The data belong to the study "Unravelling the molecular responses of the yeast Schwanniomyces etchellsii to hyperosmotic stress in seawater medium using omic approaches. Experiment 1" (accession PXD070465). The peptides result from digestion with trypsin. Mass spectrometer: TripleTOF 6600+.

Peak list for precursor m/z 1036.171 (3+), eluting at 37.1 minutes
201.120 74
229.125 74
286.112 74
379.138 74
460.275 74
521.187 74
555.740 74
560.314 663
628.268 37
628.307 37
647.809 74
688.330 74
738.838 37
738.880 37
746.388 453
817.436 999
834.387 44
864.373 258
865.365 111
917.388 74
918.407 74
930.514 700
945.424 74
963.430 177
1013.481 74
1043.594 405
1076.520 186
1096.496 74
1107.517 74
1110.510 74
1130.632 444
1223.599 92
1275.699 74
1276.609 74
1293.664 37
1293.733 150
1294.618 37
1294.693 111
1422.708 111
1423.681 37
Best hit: FQDKDTEVLFASTDSEYSLLAWTNVAR - good
Modified residues: none | Share of listed intensity explained: 74% | Cleavages seen: 11 of 26 | Observed mass: 3105.491 Da
Annotation:
560.314  y5
746.388  y6
817.436  y7
930.514  y8
1043.594  y9
1130.632  y10
864.373  b7
963.430  b8
1076.520  b9
1223.599  b10
1294.618  b11
647.809  b11++
229.125  y2-NH3
1275.699  y11-H2O
945.424  b8-H2O
1276.609  b11-H2O
834.387  b15-NH3++